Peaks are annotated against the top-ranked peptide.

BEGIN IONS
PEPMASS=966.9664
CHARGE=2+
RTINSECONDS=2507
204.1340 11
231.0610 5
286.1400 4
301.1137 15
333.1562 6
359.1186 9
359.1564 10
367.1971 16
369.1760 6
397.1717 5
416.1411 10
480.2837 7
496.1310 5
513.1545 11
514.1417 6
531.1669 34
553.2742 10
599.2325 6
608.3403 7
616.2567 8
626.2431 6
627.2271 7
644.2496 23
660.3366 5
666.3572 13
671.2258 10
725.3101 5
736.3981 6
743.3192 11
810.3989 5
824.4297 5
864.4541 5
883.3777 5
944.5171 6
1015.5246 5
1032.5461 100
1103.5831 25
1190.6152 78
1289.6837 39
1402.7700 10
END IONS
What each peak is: 204.1340 (y2 +GK); 367.1971 (y3 +Y); 480.2837 (y4 +I); 608.3403 (y5 +Q); 736.3981 (y6 +Q); 864.4541 (y7 +Q); 1032.5461 (y9 +PA); 1103.5831 (y10 +A); 1190.6152 (y11 +S); 1289.6837 (y12 +V); 1402.7700 (y13 +I); 231.0610 (b2 +DD); 359.1186 (b3 +Q); 416.1411 (b4 +G); 531.1669 (b5 +D); 644.2496 (b6 +I); 743.3192 (b7 +V); 1015.5246 (y9-17); 513.1545 (b5-18); 514.1417 (b5-17); 626.2431 (b6-18); 627.2271 (b6-17); 725.3101 (b7-18); 883.3777 (b9-18); 616.2567 (a6); 286.1400 (internal GDI); 301.1137 (internal DQG); 553.2742 (internal PAQQQ); 666.3572 (internal PAQQQI)
Peptide: DDQGDIVSAPAQQQIYGK
Probability: 0.99
PTMs: none
Precursor error: -2.2 ppm
Matched intensity: 88%
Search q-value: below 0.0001
Measured neutral mass: 1931.918 Da
Order not shown by the fragments: P10-A11, G17-K18

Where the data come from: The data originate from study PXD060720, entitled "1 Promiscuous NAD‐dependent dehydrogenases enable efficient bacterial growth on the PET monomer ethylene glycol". In terms of species, the sample is from Paracoccus denitrificans SD1. The sample: material: cells. Proteins were cut into peptides with trypsin. How were the spectra acquired? On Orbitrap Exploris 480, using HCD.